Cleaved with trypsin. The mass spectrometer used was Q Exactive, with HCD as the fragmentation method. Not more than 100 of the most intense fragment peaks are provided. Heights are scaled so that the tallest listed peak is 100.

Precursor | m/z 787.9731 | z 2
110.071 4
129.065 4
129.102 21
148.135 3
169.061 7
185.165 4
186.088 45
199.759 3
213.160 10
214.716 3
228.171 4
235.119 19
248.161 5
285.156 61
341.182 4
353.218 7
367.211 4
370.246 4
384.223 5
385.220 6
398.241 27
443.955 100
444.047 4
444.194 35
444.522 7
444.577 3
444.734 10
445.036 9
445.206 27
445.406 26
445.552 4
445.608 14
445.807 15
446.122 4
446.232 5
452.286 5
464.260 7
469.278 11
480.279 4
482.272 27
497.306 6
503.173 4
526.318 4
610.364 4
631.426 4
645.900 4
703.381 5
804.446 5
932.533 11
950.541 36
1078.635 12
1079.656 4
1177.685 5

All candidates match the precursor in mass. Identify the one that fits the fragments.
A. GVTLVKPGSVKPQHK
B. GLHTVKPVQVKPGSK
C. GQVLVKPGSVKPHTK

The answer is C.

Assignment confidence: near certain
Fragment matches: y2 (248.161); y3 (385.220); y4 (482.272); y5 (610.364); y9 (950.541); y10 (1078.635); y12^2 (645.900); b2 (186.088); b3 (285.156); b4 (398.241); b5 (497.306); y1-H2O (129.102); y3-H2O (367.211); y4-H2O (464.260); y9-H2O (932.533); b2-NH3 (169.061); b5-NH3 (480.279); b7-NH3^2 (353.218); a4 (370.246); internal VL-CO (185.165); internal VL (213.160); internal VK (228.171); internal PH (235.119); internal PGSV (341.182); internal PGSVK (469.278); immonium H (110.071)